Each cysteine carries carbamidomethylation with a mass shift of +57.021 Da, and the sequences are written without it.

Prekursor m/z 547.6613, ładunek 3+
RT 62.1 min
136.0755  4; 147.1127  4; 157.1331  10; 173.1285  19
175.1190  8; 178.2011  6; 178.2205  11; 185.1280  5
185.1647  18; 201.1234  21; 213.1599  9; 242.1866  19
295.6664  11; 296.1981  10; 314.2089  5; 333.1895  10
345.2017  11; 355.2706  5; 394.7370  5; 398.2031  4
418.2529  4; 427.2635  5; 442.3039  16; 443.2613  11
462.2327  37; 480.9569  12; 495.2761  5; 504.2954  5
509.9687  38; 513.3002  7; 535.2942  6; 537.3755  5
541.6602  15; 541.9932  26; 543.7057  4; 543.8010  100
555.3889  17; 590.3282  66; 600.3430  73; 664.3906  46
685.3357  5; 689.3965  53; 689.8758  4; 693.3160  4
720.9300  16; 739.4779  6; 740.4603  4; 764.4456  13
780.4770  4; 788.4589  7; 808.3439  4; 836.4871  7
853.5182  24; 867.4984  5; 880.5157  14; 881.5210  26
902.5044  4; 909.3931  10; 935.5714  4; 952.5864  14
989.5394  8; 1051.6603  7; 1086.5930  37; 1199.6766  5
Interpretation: LSLKLPSNVVKESAR [near certain]
Modified residues: none; Bond coverage: 13 of 14; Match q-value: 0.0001; Protein match: PZP alpha-2-macroglobulin like (LOC100430319, A0A1D5QF45)
Peak identities:
  173.1285 a2
  175.1190 y1
  201.1234 b2
  242.1866 internal-LK
  295.6664 y5^2
  296.1981 b3-H2O
  314.2089 b3
  333.1895 y3
  345.2017 y6^2
  355.2706 internal-LKL
  394.7370 y7^2
  398.2031 internal-PSNV
  418.2529 b8-H2O^2
  427.2635 b8^2
  442.3039 b4
  443.2613 y12^3
  462.2327 y4
  480.9569 y13^3
  495.2761 y9^2
  509.9687 y14^3
  537.3755 b5-H2O
  541.6602 precursor-H2O^3
  541.9932 precursor-NH3^3
  543.8010 y10^2
  555.3889 b5
  590.3282 y5
  600.3430 y11^2
  664.3906 y12^2
  689.3965 y6
  720.9300 y13^2
  739.4779 b7
  764.4456 y14^2
  788.4589 y7
  836.4871 b8-NH3
  853.5182 b8
  902.5044 y8
  952.5864 b9
  989.5394 y9
  1051.6603 b10
  1086.5930 y10
  1199.6766 y11

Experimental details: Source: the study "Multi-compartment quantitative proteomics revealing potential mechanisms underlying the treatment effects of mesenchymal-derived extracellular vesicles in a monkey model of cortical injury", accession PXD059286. Organism: Macaca mulatta. Sample conditions: material: depleted plasma; health: cortical injury of primary motor cortex; time: 14 days after injury (before second infusion). Proteolysis was carried out with trypsin. These are HCD spectra acquired on Orbitrap Fusion Lumos.